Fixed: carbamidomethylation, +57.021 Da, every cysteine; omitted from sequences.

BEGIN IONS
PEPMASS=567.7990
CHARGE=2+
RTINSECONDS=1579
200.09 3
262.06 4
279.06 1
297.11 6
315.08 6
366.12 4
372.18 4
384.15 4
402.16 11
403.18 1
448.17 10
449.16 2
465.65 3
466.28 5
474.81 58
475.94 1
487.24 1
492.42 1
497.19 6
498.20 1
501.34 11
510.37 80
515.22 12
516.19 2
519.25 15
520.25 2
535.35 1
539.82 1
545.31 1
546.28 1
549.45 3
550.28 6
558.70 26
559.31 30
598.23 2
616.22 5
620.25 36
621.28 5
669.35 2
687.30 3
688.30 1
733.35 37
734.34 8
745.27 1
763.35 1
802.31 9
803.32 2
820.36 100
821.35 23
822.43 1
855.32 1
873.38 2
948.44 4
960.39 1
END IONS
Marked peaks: 262.06: y2; 448.17: y3; 519.25: y4; 620.25: y5; 733.35: y6; 820.36: y7; 948.44: y8; 474.81: y8++; 510.37: y9++; 315.08: b3; 402.16: b4; 515.22: b5; 616.22: b6; 687.30: b7; 873.38: b8; 960.39: b9; 802.31: y7-H2O; 297.11: b3-H2O; 384.15: b4-H2O; 497.19: b5-H2O; 598.23: b6-H2O; 501.34: y9-H2O++ or y4-H2O; 558.70: prec-H2O++; 403.18: b4 M+1; 449.16: y3 M+1; 516.19: b5 M+1; 520.25: y4 M+1; 621.28: y5 M+1; 688.30: b7 M+1; 734.34: y6 M+1; 821.35: y7 M+1
Best hit: DAKSLTAWSR [99%]
Modifications: none; Elemental formula: C49H79N15O16; Error: +0.5 ppm; Observed mass: 1133.583 Da

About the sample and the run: Recorded for this sample: run type: standard; material: synthetic tryptic peptide pool. Fragment spectra were generated by CID and measured on Orbitrap Fusion ETD. Fragment m/z values are accurate only to about 0.5. Material: synthetic peptides.